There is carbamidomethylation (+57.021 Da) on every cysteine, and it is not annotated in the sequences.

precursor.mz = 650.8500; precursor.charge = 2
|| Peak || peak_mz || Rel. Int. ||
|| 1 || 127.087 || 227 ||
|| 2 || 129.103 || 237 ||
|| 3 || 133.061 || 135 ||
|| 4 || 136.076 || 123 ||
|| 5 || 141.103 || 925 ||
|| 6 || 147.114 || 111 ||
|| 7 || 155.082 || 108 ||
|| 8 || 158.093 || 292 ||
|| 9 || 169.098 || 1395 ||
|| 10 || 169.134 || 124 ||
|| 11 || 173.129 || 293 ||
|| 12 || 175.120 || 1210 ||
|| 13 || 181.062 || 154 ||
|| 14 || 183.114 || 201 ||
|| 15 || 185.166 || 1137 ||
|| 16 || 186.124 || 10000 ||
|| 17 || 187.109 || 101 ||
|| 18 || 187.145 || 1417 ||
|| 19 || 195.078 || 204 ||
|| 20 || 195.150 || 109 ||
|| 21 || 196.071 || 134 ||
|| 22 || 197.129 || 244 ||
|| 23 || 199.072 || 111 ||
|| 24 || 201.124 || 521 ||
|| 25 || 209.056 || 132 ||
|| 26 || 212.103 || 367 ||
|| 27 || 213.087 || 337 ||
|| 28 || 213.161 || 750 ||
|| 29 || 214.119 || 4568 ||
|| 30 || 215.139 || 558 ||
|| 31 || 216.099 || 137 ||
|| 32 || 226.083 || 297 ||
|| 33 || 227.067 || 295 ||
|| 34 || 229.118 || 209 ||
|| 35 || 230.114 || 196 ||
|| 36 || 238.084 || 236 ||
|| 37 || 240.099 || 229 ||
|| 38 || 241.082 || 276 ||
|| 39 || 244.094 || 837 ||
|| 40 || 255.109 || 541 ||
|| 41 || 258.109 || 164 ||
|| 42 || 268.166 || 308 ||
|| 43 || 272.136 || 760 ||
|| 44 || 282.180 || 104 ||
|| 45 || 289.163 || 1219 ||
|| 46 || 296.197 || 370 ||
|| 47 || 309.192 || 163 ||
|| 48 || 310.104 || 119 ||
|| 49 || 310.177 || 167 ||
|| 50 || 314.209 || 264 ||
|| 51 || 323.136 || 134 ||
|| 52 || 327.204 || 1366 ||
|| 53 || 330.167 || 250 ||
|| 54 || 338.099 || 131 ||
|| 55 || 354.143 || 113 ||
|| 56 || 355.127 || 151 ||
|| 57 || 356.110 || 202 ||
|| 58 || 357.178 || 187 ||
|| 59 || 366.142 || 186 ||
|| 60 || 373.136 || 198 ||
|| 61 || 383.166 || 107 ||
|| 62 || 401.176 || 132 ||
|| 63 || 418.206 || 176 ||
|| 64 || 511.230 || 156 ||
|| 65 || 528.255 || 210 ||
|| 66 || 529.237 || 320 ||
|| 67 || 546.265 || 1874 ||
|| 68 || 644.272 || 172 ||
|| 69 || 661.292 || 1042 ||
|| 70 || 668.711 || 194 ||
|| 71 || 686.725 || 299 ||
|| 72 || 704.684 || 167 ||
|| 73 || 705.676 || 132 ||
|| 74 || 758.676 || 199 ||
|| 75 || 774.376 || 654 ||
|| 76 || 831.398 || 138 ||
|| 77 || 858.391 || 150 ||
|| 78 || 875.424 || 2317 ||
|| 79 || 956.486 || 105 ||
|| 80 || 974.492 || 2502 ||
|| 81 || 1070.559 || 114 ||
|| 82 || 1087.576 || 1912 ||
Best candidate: NVIVTIDQENR
Certainty: confident
Modifications: none
Molecular formula: C54H93N17O20
Monoisotopic mass: 1299.6783 Da
Explained intensity: 81%
Bonds covered: 9 of 10
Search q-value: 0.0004
Observed mass: 1299.685 Da
Identified fragments: 186.12 is a2 | 214.12 is b2 | 974.49 is y8 | 875.42 is y7 | 1087.58 is y9 | 546.27 is y4 | 187.15 is TI-CO internal | 327.20 is b3 | 289.16 is y2 | 175.12 is y1 | 185.17 is VI-CO internal | 661.29 is y5 | 244.09 is DQ internal | 272.14 is y2-NH3 | 213.16 is VI internal | 774.38 is y6 | 215.14 is TI internal | 201.12 is VT internal | 296.20 is IVT-H2O internal | 529.24 is y4-NH3 | 173.13 is VT-CO internal | 158.09 is y1-NH3 | 314.21 is IVT internal | 330.17 is TID internal | 197.13 is TI-H2O internal | 240.10 is QE-H2O internal | 528.26 is y4-H2O | 229.12 is ID internal | 183.11 is VT-H2O internal | 373.14 is DQE internal | 230.11 is QE-CO internal | 357.18 is IDQ internal | 418.21 is y3 | 644.27 is y5-NH3 | 310.18 is b3-NH3 | 258.11 is QE internal | 309.19 is b3-H2O | 355.13 is DQE-H2O internal | 858.39 is y7-NH3 | 216.10 is DQ-CO internal | 401.18 is y3-NH3 | 1070.56 is y9-NH3 | 956.49 is y8-H2O

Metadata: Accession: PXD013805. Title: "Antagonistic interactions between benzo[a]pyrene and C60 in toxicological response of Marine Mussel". Sampled organism(s): Mytilus galloprovincialis. The sample: material: digestive gland. Digestion enzyme: trypsin. The instrument used was LTQ Orbitrap Velos.